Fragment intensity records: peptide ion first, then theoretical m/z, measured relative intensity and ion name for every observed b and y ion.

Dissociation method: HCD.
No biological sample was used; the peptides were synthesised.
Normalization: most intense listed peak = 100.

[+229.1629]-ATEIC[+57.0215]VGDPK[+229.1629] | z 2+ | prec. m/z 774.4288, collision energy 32
* 473.3285 : 100 [y2]
* 1075.5292 : 48 [b8]
* 531.2976 : 13 [b3]
* 644.3817 : 9 [b4]
* 804.4123 : 8 [b5]
* 301.2073 : 6 [b1]
* 645.3769 : 6 [y4]
* 904.4760 : 6 [y6]
* 903.4807 : 5 [b6]
* 376.2757 : 4 [y1]
* 402.2550 : 4 [b2]
* 744.4453 : 2 [y5]
* 960.5022 : 2 [b7]
* 1017.5601 : 2 [y7]
* 1247.6503 : 2 [y9]
* 588.3555 : 1 [y3]
* 1146.6027 : 1 [y8]

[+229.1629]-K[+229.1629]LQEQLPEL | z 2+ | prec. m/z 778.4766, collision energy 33
* 543.3396 : 100 [b5++]
* 599.8817 : 97 [b6++]
* 358.1973 : 47 [y3]
* 1198.7560 : 21 [b6]
* 712.9293 : 20 [b8++]
* 1085.6719 : 17 [b5]
* 479.3103 : 16 [b4++]
* 471.2813 : 5 [y4]
* 587.4281 : 5 [b1]
* 648.4080 : 5 [b7++]
* 957.6133 : 5 [b4]
* 261.1445 : 3 [y2]
* 828.5707 : 3 [b3]
* 700.5121 : 2 [b2]

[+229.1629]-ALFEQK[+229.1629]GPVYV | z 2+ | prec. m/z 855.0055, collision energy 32
* 714.9344 : 100 [b9++]
* 796.4661 : 61 [b10++]
* 588.3631 : 31 [b6++]
* 616.8738 : 28 [b7++]
* 301.2073 : 25 [b1]
* 414.2914 : 24 [b2]
* 690.4024 : 17 [b4]
* 561.3598 : 13 [b3]
* 665.4002 : 12 [b8++]
* 891.5501 : 10 [y6]
* 1019.6087 : 10 [y7]
* 818.4610 : 9 [b5]
* 1295.7197 : 9 [y9]
* 1148.6512 : 8 [y8]
* 1408.8037 : 6 [y10]
* 281.1496 : 5 [y2]
* 1175.7189 : 4 [b6]
* 477.2708 : 3 [y4]
* 534.2922 : 3 [y5]
* 1232.7404 : 3 [b7]

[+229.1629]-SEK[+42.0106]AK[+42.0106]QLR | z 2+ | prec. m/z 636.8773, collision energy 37
* 175.1190 : 100 [y1]
* 616.3503 : 59 [b3]
* 687.3875 : 43 [b4]
* 857.4930 : 33 [b5]
* 985.5516 : 30 [b6]
* 446.2448 : 29 [b2]
* 429.2502 : 25 [b5++]
* 827.5098 : 23 [y6]
* 317.2022 : 21 [b1]
* 1098.6356 : 20 [b7]
* 657.4042 : 18 [y5]
* 956.5524 : 11 [y7]
* 288.2030 : 10 [y2]
* 416.2616 : 9 [y3]
* 586.3671 : 9 [y4]
* 493.2794 : 7 [b6++]
* 549.8215 : 7 [b7++]
* 344.1974 : 1 [b4++]